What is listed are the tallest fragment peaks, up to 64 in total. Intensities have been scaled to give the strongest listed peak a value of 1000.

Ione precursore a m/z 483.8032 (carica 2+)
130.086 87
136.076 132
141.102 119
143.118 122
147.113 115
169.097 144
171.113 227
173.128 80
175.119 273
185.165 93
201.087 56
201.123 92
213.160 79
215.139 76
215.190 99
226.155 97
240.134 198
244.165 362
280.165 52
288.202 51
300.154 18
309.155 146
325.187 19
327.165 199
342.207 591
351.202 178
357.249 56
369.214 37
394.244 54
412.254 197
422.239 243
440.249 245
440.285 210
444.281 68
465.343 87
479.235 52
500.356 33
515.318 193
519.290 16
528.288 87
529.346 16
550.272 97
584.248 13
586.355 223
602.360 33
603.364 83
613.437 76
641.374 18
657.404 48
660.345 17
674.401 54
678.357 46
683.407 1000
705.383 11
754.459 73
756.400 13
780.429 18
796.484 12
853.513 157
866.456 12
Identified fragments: [(147.113, "y1 +K"), (244.165, "y2 +P"), (357.249, "y3 +L"), (444.281, "y4 +S"), (515.318, "y5 +A"), (586.355, "y6 +A"), (683.407, "y7 +P"), (342.207, "y7^2"), (796.484, "y8 +I"), (853.513, "y9 +G"), (171.113, "b2 +IG"), (130.086, "y1-NH3"), (226.155, "y2-H2O"), (143.118, "a2"), (141.102, "internal-PA-CO"), (169.097, "internal-PA"), (173.128, "internal-SL-CO"), (201.123, "internal-SL"), (240.134, "internal-PAA"), (327.165, "internal-PAAS"), (369.214, "internal-ASLP"), (440.249, "internal-PAASL")]
Suggested sequence: IGIPAASLPK (99%)
PTMs: none | Monoisotopic mass: 965.5910 Da | Precursor error: +0.9 ppm | Bond coverage: 9 of 9 | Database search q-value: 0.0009 | Neutral mass: 965.592 Da | Order not shown by the fragments: none

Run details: Digestion enzyme: trypsin. Acquisition instrument: Q Exactive.